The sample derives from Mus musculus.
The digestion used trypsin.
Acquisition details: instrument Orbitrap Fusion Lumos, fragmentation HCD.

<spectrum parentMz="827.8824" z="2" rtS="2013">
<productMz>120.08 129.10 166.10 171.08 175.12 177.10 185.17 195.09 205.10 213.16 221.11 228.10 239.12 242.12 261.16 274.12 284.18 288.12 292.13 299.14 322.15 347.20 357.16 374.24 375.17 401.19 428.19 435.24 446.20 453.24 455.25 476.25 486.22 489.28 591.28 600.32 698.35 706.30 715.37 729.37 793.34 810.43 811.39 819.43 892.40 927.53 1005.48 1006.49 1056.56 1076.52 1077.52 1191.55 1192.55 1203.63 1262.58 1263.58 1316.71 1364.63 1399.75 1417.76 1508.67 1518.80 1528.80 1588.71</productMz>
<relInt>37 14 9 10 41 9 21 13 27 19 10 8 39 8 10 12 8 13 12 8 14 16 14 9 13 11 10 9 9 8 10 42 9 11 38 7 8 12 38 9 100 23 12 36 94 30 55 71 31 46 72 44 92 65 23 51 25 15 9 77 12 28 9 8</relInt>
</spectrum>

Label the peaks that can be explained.
y1 +R	175.12
y3 +AT	347.20
y4 +E	476.25
y5 +D	591.28
y6 +D	706.30
y7 +S	793.34
y8 +V	892.40
y9 +L	1005.48
y10 +A	1076.52
y11 +D	1191.55
y12 +A	1262.58
b2 +FG	205.10
b3 +S	292.13
b3-18	274.12
b4-18	375.17
b5-18	446.20
a2	177.10
int TAD	288.12
immonium F	120.08

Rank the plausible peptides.
1) FGSTADALVSDDEATR - 99%